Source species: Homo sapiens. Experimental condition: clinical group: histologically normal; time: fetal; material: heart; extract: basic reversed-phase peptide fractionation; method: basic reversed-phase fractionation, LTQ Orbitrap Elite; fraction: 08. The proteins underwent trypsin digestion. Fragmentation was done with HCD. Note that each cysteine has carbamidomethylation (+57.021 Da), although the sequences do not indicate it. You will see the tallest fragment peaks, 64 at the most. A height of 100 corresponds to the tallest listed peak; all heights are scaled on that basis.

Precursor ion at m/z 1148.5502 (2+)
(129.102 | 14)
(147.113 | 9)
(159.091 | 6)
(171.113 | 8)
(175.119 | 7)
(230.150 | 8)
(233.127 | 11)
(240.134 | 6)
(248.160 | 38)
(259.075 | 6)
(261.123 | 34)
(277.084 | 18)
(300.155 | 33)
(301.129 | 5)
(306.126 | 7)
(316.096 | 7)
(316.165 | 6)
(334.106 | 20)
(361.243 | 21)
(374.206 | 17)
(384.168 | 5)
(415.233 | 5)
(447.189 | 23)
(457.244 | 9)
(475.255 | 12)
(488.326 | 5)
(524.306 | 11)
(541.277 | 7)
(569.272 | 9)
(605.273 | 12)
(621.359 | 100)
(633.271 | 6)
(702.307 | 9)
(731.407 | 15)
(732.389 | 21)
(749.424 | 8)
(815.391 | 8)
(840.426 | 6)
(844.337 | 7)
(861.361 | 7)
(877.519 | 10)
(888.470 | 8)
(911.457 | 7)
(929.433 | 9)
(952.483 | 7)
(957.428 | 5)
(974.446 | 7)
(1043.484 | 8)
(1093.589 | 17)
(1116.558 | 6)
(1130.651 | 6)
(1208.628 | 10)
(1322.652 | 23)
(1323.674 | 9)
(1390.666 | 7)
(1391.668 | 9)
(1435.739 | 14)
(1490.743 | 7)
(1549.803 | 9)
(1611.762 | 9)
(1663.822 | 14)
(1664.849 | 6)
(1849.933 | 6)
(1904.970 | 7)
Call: LGEM(ox)WNNLNDSEKQPYITK
P(correct): 0.99
Molecular formula: C100H154N26O34S; Backbone bonds with an ion: 16 of 18; Protein: High mobility group protein B3 (HMGB3, O15347); Location: 127-145; Species: Homo sapiens; Residues the ladder does not order: L1-G2, S11-E12
Peak assignments: 129.102 is y1-H2O, 147.113 is y1, 159.091 is imm(W), 171.113 is b2, 230.150 is y2-H2O, 233.127 is internal PY-CO, 248.160 is y2, 259.075 is internal EM(ox)-H2O, 261.123 is internal PY, 277.084 is internal EM(ox), 300.155 is b3, 301.129 is internal WN, 316.096 is internal GEM(ox)-H2O, 334.106 is internal GEM(ox), 361.243 is y3, 374.206 is internal PYI, 447.189 is b4, 475.255 is internal PYIT, 524.306 is y4, 569.272 is b5-CH4SO, 605.273 is a5, 621.359 is y5, 633.271 is b5, 731.407 is y6-H2O, 732.389 is y6-NH3, 749.424 is y6, 844.337 is b7-NH3, 861.361 is b7, 877.519 is y7, 957.428 is b8-NH3, 974.446 is b8, 1093.589 is y9, 1208.628 is y10, 1322.652 is y11, 1435.739 is y12, 1549.803 is y13, 1663.822 is y14, 1849.933 is y15